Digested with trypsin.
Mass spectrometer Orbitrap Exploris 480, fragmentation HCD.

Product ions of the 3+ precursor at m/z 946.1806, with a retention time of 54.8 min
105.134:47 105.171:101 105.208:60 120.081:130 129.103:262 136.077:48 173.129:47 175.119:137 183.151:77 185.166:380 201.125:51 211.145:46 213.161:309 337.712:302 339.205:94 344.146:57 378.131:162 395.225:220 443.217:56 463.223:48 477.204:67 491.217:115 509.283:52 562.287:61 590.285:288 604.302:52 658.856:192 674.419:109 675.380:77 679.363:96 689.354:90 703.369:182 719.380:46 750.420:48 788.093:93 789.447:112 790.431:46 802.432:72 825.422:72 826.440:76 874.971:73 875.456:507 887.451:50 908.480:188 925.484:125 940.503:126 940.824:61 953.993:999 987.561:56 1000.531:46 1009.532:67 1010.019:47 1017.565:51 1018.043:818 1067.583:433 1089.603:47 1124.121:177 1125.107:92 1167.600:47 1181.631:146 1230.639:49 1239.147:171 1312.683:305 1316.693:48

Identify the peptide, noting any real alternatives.
IVFDDLVKGTVAFDVAELDDMVLRR [0.90]

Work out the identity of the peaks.
120.081,immonium F
173.129,int. TV-CO
175.119,y1
185.166,a2
201.125,int. TV
213.161,b2
337.712,y5 2+
344.146,int. DDL
378.131,int. FDD
395.225,y6 2+
443.217,int. DDLV
477.204,int. VFDD
491.217,int. FDDL
509.283,y8 2+
562.287,a5
590.285,b5
658.856,y11 2+
674.419,y5
703.369,b6
789.447,y6
802.432,b7
825.422,y14 2+
874.971,y15 2+
875.456,y23 3+
887.451,y7-NH3
908.480,y24 3+
925.484,y16 2+
940.503,parent-NH3 3+
953.993,y17 2+
987.561,b9
1000.531,y8-NH3
1009.532,y18-NH3 2+
1017.565,y8
1018.043,y18 2+
1067.583,y19 2+
1124.121,y20 2+
1181.631,y21 2+
1230.639,y22-NH3 2+
1239.147,y22 2+
1312.683,y23 2+
1316.693,y11